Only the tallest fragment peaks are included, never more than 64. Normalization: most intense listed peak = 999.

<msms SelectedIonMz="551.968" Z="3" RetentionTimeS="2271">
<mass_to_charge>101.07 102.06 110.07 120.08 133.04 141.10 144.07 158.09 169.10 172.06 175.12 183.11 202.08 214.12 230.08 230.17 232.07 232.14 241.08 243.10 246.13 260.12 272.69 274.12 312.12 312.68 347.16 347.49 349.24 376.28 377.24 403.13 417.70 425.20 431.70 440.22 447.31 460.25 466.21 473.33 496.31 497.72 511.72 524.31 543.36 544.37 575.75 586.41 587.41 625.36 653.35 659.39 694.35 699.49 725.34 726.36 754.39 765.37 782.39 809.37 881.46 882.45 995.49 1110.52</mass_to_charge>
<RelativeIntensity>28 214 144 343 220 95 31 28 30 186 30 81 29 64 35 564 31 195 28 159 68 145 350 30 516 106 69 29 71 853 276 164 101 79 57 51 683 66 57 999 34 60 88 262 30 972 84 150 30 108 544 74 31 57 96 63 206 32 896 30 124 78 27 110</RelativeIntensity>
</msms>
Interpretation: [+229.1629]-FFEEVNDPAK[+229.1629]
Estimated probability: 0.99
Modifications: a TMT 6/10/11-plex tag on the N-terminus and a TMT 6/10/11-plex tag on K10 | Intensity explained: 61% | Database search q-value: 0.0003
Peak identities: imm(E) = 102.06 | imm(F) = 120.08 | internal-PA-CO = 141.10 | internal-PA = 169.10 | internal-ND-CO = 202.08 | internal-VN = 214.12 | internal-ND = 230.08 | tag ion = 230.17 | y3++ = 272.69 | a1+ = 349.24 | y1+ = 376.28 | b1+ = 377.24 | y2+ = 447.31 | a2+ = 496.31 | b2+ = 524.31 | y3+ = 544.37 | a3+ = 625.36 | b3+ = 653.35 | y4+ = 659.39 | a4+ = 754.39 | b4+ = 782.39 | b5+ = 881.46 | b6+ = 995.49 | b7+ = 1110.52

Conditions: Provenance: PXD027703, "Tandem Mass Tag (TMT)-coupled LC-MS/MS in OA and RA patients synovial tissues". Sample from Homo sapiens. Protein digestion was performed with trypsin. Instrument: Q Exactive (fragmentation by HCD).